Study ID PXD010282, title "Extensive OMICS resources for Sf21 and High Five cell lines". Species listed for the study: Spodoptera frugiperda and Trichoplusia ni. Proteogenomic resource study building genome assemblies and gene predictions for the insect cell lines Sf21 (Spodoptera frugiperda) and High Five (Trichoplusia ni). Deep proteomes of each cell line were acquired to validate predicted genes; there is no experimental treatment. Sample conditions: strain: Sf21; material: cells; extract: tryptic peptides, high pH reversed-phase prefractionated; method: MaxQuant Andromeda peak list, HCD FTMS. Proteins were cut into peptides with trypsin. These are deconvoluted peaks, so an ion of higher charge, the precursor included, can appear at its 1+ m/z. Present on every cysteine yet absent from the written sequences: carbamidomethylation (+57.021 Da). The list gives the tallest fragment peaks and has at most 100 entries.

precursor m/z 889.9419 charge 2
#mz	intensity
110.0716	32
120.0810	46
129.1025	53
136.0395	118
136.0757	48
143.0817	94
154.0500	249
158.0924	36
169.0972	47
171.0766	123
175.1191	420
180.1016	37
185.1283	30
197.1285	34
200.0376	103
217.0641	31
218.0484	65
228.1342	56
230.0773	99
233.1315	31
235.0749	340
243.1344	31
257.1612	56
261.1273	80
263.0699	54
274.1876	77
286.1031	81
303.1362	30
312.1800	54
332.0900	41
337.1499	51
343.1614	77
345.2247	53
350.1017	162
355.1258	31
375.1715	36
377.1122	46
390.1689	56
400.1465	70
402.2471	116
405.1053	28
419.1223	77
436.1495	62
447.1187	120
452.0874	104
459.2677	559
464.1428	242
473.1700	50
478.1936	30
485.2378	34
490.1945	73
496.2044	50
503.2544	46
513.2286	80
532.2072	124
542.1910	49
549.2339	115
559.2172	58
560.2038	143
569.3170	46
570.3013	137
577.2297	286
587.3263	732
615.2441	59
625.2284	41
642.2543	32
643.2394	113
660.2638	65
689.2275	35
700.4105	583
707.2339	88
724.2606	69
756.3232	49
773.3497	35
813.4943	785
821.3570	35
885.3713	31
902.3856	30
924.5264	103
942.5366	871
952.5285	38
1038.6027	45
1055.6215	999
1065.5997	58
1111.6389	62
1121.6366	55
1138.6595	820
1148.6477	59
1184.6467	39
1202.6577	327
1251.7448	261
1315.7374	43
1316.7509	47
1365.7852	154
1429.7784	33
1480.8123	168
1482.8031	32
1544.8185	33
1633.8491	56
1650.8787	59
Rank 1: SM(ox)DNLM(ox)LELIQGGAVR [almost certain, 99%]
Mods: oxidation on M2 and oxidation on M6
Theoretical neutral mass: 1777.8703 Da
Explained intensity: 80%
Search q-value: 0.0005
Order not fixed by the main ion series: S1-M2
Fragment matches: [(175.1191, "y1"), (274.1876, "y2"), (345.2247, "y3"), (402.2471, "y4"), (459.2677, "y5"), (587.3263, "y6"), (700.4105, "y7"), (813.4943, "y8"), (942.5366, "y9"), (1055.6215, "y10"), (1202.6577, "y11"), (1315.7374, "y12"), (1429.7784, "y13"), (1544.8185, "y14"), (235.0749, "b2"), (350.1017, "b3"), (464.1428, "b4"), (577.2297, "b5"), (724.2606, "b6"), (158.0924, "y1-17"), (257.1612, "y2-17"), (570.3013, "y6-17"), (924.5264, "y9-18"), (1038.6027, "y10-17"), (1138.6595, "y11-64"), (1184.6467, "y11-18"), (1251.7448, "y12-64"), (1365.7852, "y13-64"), (1480.8123, "y14-64"), (171.0766, "b2-64"), (217.0641, "b2-18"), (286.1031, "b3-64"), (332.0900, "b3-18"), (400.1465, "b4-64"), (447.1187, "b4-17"), (513.2286, "b5-64"), (559.2172, "b5-18"), (560.2038, "b5-17"), (660.2638, "b6-64"), (707.2339, "b6-17"), (773.3497, "b7-64"), (436.1495, "a4"), (549.2339, "a5"), (228.1342, "internal NL"), (230.0773, "internal DN"), (233.1315, "internal LM(ox)-28"), (243.1344, "internal LE"), (261.1273, "internal LM(ox)"), (263.0699, "internal M(ox)D"), (343.1614, "internal DNL"), (375.1715, "internal NLM(ox)"), (377.1122, "internal M(ox)DN"), (390.1689, "internal M(ox)LE"), (490.1945, "internal M(ox)DNL"), (503.2544, "internal LM(ox)LE"), (1316.7509, "y12 iso1")]